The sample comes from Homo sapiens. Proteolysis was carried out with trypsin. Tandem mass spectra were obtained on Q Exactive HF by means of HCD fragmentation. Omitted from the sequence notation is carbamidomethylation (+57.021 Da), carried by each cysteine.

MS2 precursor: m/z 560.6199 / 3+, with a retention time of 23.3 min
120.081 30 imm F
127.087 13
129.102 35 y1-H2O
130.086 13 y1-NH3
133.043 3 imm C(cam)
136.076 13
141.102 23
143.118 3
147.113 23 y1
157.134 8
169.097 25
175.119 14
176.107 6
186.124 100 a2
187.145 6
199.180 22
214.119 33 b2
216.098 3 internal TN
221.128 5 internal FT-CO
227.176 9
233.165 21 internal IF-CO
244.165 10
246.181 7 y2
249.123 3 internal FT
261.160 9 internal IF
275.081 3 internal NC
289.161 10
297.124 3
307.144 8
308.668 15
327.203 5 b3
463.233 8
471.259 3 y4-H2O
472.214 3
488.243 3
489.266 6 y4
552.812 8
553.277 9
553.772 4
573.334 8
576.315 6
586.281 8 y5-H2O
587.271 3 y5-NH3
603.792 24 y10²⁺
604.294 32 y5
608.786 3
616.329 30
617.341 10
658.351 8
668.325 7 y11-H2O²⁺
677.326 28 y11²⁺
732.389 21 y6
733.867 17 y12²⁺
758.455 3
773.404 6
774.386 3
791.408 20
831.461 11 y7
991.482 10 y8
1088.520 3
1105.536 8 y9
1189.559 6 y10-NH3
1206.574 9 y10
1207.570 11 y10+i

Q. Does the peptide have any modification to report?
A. No, there is none to report.

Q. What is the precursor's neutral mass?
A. In daltons, 1678.838, from (m/z − 1.00728) × 3.

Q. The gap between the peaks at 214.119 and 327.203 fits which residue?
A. The gap equals 113.084 and corresponds to leucine or isoleucine (L/I), which has a residue mass of 113.084.

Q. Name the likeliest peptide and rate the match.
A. NVIFTNCVKDENVK (99%)

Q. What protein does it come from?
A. Mitochondrial ribosome-associated GTPase 1 (MTG1, Q9BT17), residues 107 to 120.

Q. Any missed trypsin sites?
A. 1, on the C-terminal side of K9.